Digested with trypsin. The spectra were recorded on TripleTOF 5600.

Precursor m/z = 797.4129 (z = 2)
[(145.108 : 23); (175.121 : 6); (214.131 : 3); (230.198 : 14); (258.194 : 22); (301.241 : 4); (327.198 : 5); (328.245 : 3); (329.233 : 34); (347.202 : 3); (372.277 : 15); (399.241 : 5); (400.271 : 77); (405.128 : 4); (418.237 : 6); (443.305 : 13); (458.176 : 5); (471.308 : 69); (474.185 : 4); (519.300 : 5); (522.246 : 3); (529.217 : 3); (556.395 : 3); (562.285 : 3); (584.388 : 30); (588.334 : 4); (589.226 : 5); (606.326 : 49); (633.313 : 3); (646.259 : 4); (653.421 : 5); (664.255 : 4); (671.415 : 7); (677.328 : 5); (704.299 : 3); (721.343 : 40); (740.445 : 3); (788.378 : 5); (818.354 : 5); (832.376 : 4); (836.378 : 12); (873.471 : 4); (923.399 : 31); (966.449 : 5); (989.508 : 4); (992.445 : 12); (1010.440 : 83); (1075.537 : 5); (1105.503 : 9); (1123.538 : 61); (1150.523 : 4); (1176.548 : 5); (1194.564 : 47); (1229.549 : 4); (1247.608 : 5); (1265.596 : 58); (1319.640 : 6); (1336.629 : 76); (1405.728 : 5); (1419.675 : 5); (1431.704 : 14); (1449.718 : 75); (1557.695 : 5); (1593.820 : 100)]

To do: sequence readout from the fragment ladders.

The neutral mass is 1592.811 Da for the 2+ precursor at m/z 797.4129.

Stepping through the y ions from the C-terminus, beginning from water plus a proton (19.018):
y1 175.121: +156.103 = R
y3 347.202: +172.081 = maybe A + T; order not shown
y4 418.237: +71.035 = A
y6 606.326: +188.089 = maybe S + T; order not shown
y7 721.343: +115.017 = D
y8 836.378: +115.035 = D
y9 923.399: +87.021 = S
y10 1010.440: +87.041 = S
y11 1123.538: +113.098 = L/I
y12 1194.564: +71.026 = A
y13 1265.596: +71.032 = A
y14 1336.629: +71.033 = A
Step from the final y ion to the whole peptide (MH+): 257.19 = L/I with the terminal +144.10

b series from the N-terminal end, starting value H+ (1.007):
b1 258.194: +257.187 = L/I with the terminal +144.10
b2 329.233: +71.039 = A
b3 400.271: +71.038 = A
b4 471.308: +71.037 = A
b5 584.388: +113.080 = L/I
b6 671.415: +87.027 = S
b8 873.471: +202.056 = maybe D + S; order not shown
b10 1075.537: +202.066 = maybe A + M, or D + S; order not shown
b12 1247.608: +172.071 = maybe A + T; order not shown
(MH+ - H2O) less the final b ion: 328.20 = a stretch that the mass alone does not identify

Between the cleavages of b 1075.537 and y 606.326, by the precursor mass: 87.04 = S
Between the cleavages of b 1075.537 and y 418.237, by the precursor mass: 101.05 = T

From these steps alone: [iTRAQ4plex]-LAAALSSDDSTA[172.081]R. L stands for leucine or isoleucine, which have the same mass.

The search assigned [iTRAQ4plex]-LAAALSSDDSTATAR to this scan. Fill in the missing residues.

172.081 Da is TA, whose residues add up to 172.085.
Total: 1592.813 Da calculated, 1592.811 Da from the precursor.

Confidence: confident, 99%
Fragment matches: 145.108: cleaved tag, 175.121: y1, 230.198: a1, 258.194: b1, 301.241: a2, 329.233: b2, 347.202: y3, 372.277: a3, 400.271: b3, 405.128: int(SSDD), 418.237: y4, 471.308: b4, 556.395: a5, 584.388: b5, 606.326: y6, 633.313: y13 2+, 653.421: b6-H2O, 671.415: b6, 721.343: y7, 740.445: b7-H2O, 818.354: y8-H2O, 836.378: y8, 873.471: b8, 923.399: y9, 992.445: y10-H2O, 1010.440: y10, 1075.537: b10, 1105.503: y11-H2O, 1123.538: y11, 1176.548: y12-H2O, 1194.564: y12, 1247.608: b12, 1265.596: y13, 1336.629: y14, 1593.820: precursor